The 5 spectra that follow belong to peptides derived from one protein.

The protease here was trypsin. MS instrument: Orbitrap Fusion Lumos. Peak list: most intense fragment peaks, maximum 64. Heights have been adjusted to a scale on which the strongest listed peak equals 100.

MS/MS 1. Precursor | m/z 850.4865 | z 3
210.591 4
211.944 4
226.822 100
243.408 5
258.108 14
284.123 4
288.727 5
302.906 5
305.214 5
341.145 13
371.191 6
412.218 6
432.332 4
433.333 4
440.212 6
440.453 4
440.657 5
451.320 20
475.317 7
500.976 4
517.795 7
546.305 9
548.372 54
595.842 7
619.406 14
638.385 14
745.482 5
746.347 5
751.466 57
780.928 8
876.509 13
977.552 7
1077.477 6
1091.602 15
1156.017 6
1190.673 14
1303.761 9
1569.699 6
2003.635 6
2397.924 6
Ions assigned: 451.320 is y1 +K(+304.21) | 548.372 is y2 +P | 619.406 is y3 +A | 876.509 is y6 +GAE | 475.317 is b2 +(+304.21)-GI | 638.385 is b3 +Y | 751.466 is b4 +L | 977.552 is b6 +PE | 1091.602 is b8 +GG | 1190.673 is b9 +V | 1303.761 is b10 +I | 258.108 is QE internal | 284.123 is PEG internal | 341.145 is PEGG internal | 371.191 is IQE internal | 440.212 is PEGGV internal | 305.214 is whole tag
Peptide call: (+304.21)-GIYLPEGGVIQEIGAEAPK(+304.21), probability 99%

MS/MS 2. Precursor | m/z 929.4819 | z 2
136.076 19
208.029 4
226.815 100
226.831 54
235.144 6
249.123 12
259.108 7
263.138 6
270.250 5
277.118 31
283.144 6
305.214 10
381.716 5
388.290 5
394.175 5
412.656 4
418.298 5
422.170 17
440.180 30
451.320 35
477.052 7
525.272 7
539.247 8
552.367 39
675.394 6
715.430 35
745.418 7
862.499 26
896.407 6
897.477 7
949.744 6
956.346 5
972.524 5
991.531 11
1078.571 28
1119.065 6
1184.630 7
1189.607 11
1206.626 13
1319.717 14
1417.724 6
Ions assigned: 451.320 is y1 +K(+304.21) | 552.367 is y2 +T | 715.430 is y3 +Y | 862.499 is y4 +F | 991.531 is y5 +E | 1078.571 is y6 +S | 1206.626 is y7 +Q | 1319.717 is y8 +L | 277.118 is b2 +EF | 440.180 is b3 +Y | 539.247 is b4 +V | 1189.607 is y7-NH3 | 259.108 is b2-H2O | 422.170 is b3-H2O | 249.123 is a2 | 235.144 is YV-CO internal | 263.138 is YV internal | 136.076 is Imm-Y | 305.214 is whole tag
Peptide call: EFYVLQSEFYTK(+304.21), probability 99%

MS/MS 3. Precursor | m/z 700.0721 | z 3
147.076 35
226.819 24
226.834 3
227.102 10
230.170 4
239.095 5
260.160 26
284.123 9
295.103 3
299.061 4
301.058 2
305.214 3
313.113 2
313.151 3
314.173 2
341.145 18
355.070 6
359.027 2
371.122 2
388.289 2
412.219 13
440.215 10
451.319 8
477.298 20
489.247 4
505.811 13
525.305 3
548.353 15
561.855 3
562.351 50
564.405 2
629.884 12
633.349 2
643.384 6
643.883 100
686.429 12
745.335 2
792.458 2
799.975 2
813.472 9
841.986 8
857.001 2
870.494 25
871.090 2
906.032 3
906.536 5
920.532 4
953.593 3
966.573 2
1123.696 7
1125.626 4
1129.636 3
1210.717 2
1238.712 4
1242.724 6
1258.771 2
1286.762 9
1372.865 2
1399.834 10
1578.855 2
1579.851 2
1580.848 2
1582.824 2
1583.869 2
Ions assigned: 147.076 is y1 +Q | 260.160 is y2 +I | 953.593 is b3 +(+304.21)-TK(+304.21)D | 477.298 is b3^2 | 505.811 is b4^2 +G | 1123.696 is b5 +I | 562.351 is b5^2 | 1286.762 is b6 +Y | 643.883 is b6^2 | 1399.834 is b7 +L | 813.472 is b9^2 +PE | 841.986 is b10^2 +G | 870.494 is b11^2 +G | 1258.771 is a6 | 227.102 is PE internal | 284.123 is PEG internal | 341.145 is PEGG internal | 440.215 is PEGGV internal | 305.214 is whole tag
Peptide call: (+304.21)-TK(+304.21)DGIYLPEGGVIQ, probability 99%

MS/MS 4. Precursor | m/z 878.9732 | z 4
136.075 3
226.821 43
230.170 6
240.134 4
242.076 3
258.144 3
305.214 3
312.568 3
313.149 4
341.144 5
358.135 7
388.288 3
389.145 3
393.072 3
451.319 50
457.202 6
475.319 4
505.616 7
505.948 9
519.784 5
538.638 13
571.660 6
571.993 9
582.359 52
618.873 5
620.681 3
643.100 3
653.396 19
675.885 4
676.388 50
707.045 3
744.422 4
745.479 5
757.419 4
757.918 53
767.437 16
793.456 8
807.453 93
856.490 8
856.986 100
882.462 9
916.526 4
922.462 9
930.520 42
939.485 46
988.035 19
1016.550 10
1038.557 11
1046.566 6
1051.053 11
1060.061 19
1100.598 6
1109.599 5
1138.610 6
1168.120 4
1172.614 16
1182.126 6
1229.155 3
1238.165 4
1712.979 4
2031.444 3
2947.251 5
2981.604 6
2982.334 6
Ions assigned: 451.319 is y1 +K(+304.21) | 582.359 is y2 +M | 653.396 is y3 +A | 767.437 is y4 +N | 882.462 is y5 +D | 939.485 is y6 +G | 1038.557 is y7 +V | 519.784 is y7^2 | 475.319 is b2 +(+304.21)-AV | 618.873 is b6^2 | 676.388 is b7^2 +D | 757.918 is b8^2 +Y | 807.453 is b9^2 +V | 1712.979 is b10 +V | 856.986 is b10^2 | 930.520 is b11^2 +F | 988.035 is b12^2 +N(+0.98) | 1016.550 is b13^2 +G | 1060.061 is b14^2 +S | 1109.599 is b15^2 +V | 1238.165 is b18^2 +GSL | 922.462 is y6-NH3 | 1051.053 is b14-H2O^2 | 1100.598 is b15-H2O^2 | 1172.614 is b17-H2O^2 | 1229.155 is b18-H2O^2 | 240.134 is GSL-H2O internal | 258.144 is GSL internal | 358.135 is GDNA internal | 136.075 is Imm-Y | 305.214 is whole tag
Peptide call: (+304.21)-AVEEK(+304.21)ADYVVFN(+0.98)GSVGSLVGDNAMK(+304.21), probability 98%

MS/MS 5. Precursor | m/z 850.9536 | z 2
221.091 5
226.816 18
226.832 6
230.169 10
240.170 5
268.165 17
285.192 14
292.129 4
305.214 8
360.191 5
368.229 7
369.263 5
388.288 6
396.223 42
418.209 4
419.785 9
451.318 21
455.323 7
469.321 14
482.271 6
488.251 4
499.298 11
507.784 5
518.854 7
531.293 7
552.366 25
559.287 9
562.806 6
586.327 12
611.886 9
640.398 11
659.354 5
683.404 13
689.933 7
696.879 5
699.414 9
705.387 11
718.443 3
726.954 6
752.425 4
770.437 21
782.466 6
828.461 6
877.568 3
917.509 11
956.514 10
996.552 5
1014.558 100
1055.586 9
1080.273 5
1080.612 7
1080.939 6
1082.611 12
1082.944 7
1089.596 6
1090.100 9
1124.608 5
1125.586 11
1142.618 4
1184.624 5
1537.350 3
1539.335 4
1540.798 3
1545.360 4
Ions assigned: 451.318 is y1 +K(+304.21) | 552.366 is y2 +T | 683.404 is y3 +M | 770.437 is y4 +S | 917.509 is y5 +F | 1014.558 is y6 +P | 507.784 is y6^2 | 1142.618 is y7 +Q | 705.387 is y10^2 +PGL | 221.091 is b2 +YG | 292.129 is b3 +A | 559.287 is b6 +PGL | 752.425 is y4-H2O | 996.552 is y6-H2O | 1124.608 is y7-H2O | 1125.586 is y7-NH3 | 562.806 is y7-H2O^2 | 696.879 is y10-NH3^2 | 531.293 is a6 | 268.165 is PGL internal | 396.223 is PGLQ internal | 305.214 is whole tag
Peptide call: YGAPGLQPFSMTK(+304.21), probability 99%

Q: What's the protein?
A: Copper-containing nitrite reductase (Bd2608, Q6MK08).

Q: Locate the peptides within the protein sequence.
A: EFYVLQSEFYTK (181-192), YGAPGLQPFSMTK (195-207), AVEEKADYVVFNGSVGSLVGDNAMK (208-232), TKDGIYLPEGGVIQ (333-346), GIYLPEGGVIQEIGAEAPK (336-354).

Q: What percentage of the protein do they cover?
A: They account for 72 of the protein's 471 residues (15%).